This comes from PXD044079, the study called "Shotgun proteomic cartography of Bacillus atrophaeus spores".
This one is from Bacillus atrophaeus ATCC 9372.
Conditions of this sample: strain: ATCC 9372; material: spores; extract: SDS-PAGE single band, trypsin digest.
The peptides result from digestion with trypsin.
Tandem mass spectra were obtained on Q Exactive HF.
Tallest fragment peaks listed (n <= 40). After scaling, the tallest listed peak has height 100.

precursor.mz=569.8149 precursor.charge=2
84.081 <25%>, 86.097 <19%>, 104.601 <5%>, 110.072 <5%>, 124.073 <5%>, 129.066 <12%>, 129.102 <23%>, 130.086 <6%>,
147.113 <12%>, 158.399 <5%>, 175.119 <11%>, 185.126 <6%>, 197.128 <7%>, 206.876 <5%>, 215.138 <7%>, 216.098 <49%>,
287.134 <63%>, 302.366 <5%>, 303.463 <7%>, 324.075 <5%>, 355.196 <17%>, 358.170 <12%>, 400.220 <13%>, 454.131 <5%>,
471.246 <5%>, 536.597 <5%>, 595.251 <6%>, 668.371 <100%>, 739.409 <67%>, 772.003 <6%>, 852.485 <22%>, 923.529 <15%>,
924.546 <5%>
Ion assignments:
175.119,y1
668.371,y6
739.409,y7
852.485,y8
923.529,y9
216.098,b2
287.134,b3
400.220,b4
86.097,imm. L/I
Best hit: TNAIAPGPIER 99%
Mods: none
Monoisotopic mass: 1137.6142 Da
Share of listed intensity explained: 64%
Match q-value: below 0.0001
Residues whose order the peaks leave open: T1-N2, P6-E10